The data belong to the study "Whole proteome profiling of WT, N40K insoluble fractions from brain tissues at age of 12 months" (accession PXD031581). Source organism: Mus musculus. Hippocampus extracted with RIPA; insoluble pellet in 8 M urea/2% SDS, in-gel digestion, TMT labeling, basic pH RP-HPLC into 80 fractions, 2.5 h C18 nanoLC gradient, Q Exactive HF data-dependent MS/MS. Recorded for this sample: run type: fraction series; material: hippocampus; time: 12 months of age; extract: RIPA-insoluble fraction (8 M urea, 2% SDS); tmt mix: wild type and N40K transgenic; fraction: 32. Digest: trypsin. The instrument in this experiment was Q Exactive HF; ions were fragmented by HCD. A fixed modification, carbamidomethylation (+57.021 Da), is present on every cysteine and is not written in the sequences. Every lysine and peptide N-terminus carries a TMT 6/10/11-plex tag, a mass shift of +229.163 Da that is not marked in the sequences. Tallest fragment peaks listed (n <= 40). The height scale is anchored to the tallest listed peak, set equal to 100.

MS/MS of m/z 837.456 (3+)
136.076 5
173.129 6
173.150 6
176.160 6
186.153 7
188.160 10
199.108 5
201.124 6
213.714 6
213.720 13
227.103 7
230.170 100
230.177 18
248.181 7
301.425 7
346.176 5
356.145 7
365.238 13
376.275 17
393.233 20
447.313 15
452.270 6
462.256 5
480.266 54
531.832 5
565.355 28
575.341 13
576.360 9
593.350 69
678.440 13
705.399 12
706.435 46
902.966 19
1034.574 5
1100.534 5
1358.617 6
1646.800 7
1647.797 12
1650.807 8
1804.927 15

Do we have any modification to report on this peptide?
No, there is none to report.

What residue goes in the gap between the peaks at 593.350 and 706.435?
That is a gap of 113.085, so it matches leucine or isoleucine (L/I) (residue mass 113.084).

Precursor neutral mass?
That works out to 2509.346 Da: (m/z − 1.00728) × 3.

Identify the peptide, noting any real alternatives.
YSLIPEEEEEKEEAK
Assignment confidence: 99%

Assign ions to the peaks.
{"Y immonium": 136.076, "internal SL-CO": 173.129, "internal PE-CO": 199.108, "internal SL": 201.124, "internal PE": 227.103, "cleaved tag": 230.170, "internal PEE": 356.145, "a1": 365.238, "y1": 376.275, "b1": 393.233, "y2": 447.313, "a2": 452.270, "b2-H2O": 462.256, "b2": 480.266, "y5^2": 531.832, "a3": 565.355, "b3-H2O": 575.341, "y3": 576.360, "b3": 593.350, "a4": 678.440, "y4": 705.399, "b4": 706.435, "y11^2": 902.966, "y11": 1804.927}

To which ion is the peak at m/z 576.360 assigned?
The ion y3 gives the peak at m/z 576.360; it corresponds to the last 3 residues (EAK), charge 1+.

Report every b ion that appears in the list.
b1, b2, b3 and b4.